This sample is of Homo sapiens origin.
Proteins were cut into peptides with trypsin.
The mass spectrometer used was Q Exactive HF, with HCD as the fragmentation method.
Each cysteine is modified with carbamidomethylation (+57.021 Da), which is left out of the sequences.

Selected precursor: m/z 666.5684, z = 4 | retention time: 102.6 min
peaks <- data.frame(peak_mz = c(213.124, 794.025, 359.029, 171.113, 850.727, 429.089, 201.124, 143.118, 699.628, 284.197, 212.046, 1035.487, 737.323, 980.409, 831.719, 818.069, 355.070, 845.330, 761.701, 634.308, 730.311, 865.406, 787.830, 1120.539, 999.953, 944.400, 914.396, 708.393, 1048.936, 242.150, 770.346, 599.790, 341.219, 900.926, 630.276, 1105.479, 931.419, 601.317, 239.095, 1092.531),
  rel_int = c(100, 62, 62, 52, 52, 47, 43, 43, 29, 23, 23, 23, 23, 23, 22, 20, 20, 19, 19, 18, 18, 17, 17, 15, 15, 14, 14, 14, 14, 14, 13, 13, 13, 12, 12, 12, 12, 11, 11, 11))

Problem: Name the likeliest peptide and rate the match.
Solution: LGIAVIHGEAQDAESDLVDGRHS(+79.97)PP
Reliability: 98%
Next best: n/a

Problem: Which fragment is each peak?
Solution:
mz,ion
143.118,a2
171.113,b2
213.124,y2
242.150,internal-GIA
284.197,b3
341.219,internal-GIAV
630.276,y11^2+
699.628,y19^3+
730.311,y6
737.323,y20^3+
770.346,y21^3+
787.830,y14^2+
794.025,y22^3+
831.719,y23^3+
845.330,y7
850.727,y24^3+
931.419,y18-98^2+
944.400,y8
980.409,y18^2+
999.953,y19-98^2+
1048.936,y19^2+
1105.479,y20^2+